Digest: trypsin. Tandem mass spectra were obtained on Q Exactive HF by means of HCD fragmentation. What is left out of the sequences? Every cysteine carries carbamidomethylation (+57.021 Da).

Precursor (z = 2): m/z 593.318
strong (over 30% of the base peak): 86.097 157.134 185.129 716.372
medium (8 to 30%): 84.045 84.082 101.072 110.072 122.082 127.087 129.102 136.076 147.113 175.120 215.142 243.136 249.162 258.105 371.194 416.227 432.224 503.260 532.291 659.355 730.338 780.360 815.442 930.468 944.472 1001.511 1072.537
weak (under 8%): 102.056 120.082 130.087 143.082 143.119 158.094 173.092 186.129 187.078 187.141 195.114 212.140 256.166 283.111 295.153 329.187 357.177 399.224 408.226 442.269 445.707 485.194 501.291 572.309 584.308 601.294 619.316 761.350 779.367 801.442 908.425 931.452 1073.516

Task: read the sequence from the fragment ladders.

The neutral mass calculated from the precursor m/z 593.318 and charge 2+ is 1184.621 Da.

y series, C-terminal end first, starting from the mass of water plus a proton (19.018):
y1 175.120: +156.102 = R
y ion 432.224: +257.104 = perhaps A + W, or E + Q (order unknown)
y ion 503.260: +71.036 = A
y ion 659.355: +156.095 = perhaps R, or G + V (order unknown)
y ion 716.372: +57.017 = G
y ion 815.442: +99.070 = V
y ion 930.468: +115.026 = D
y ion 1001.511: +71.043 = A
y ion 1072.537: +71.026 = A
From the last y ion to the whole peptide (MH+): 113.09 = L/I

The b ladder begins at 1.007 (a proton) and is read from the N-terminus:
b2 185.129: +184.122 = perhaps A + L/I (order unknown)
b3 256.166: +71.037 = A
b4 371.194: +115.028 = D

So far the sequence reads LAADVG<gap 156.095>A<gap 257.104>R, with masses in place of the unread parts. Read L as L or I.

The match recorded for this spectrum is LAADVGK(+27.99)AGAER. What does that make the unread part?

K(+27.99) accounts for the 156.095 gap (calc. 156.090).
GAE accounts for the 257.104 gap (calc. 257.101).
Peptide mass: 1184.615 Da (calculated).

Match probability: 0.90
Explained peaks: {"imm. E-18": 84.045, "imm. L/I": 86.097, "imm. E": 102.056, "int. AA": 143.082, "a2": 157.134, "y1-17": 158.094, "y1": 175.120, "b2": 185.129, "b3": 256.166, "int. AADV": 357.177, "b4": 371.194, "y8-18(2+)": 399.224, "y8(2+)": 408.226, "y4": 432.224, "y5": 503.260, "precursor-18(2+)": 584.308, "y6": 659.355, "y7": 716.372, "y8": 815.442, "y9": 930.468, "y10": 1001.511, "y11": 1072.537}